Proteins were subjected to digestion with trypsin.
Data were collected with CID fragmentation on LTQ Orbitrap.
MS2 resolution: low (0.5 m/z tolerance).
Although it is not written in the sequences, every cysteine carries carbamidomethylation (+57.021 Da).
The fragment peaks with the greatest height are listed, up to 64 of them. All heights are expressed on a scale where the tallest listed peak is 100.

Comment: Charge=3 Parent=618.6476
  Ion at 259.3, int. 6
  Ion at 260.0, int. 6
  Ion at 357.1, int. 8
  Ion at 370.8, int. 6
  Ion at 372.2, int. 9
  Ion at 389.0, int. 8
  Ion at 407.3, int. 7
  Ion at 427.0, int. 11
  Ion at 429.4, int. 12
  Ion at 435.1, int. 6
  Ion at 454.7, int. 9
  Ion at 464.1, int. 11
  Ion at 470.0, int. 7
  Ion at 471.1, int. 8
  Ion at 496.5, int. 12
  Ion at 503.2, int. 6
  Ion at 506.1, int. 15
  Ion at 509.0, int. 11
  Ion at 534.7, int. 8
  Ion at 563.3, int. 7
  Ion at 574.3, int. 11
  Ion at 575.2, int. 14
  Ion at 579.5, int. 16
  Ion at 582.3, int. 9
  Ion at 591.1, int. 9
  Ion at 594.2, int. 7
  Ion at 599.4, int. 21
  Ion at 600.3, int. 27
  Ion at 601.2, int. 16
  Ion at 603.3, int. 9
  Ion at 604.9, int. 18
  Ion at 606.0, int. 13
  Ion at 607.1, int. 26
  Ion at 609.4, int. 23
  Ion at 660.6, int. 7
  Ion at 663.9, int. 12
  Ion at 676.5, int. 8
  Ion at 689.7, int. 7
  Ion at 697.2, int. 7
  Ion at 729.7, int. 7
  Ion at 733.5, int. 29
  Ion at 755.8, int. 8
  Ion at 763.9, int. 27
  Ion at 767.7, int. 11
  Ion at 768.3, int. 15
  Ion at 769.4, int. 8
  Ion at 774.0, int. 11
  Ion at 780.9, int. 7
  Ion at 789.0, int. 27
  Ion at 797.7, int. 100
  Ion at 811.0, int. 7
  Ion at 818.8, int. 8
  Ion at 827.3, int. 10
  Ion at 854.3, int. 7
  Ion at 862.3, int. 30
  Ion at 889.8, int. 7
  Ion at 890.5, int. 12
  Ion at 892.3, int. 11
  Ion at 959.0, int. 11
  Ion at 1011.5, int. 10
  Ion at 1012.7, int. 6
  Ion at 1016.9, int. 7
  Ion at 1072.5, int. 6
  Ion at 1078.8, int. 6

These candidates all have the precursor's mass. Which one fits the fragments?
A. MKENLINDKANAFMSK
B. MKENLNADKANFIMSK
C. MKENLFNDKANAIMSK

(A)
Matched b and y fragment ions: 16 for A, 10 for B and 10 for C.

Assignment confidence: near certain
Annotated peaks:
mz,ion
260.0,b2
372.2,b3-NH3
503.2,b4
506.1,y9 2+
563.3,y10 2+
575.2,y15 3+
579.5,b10 2+
676.5,y12 2+
697.2,y6
733.5,y13 2+
768.3,y7
769.4,y7 isotope
797.7,y14 2+
811.0,b14 2+
854.3,b15 2+
862.3,y15 2+
1011.5,y9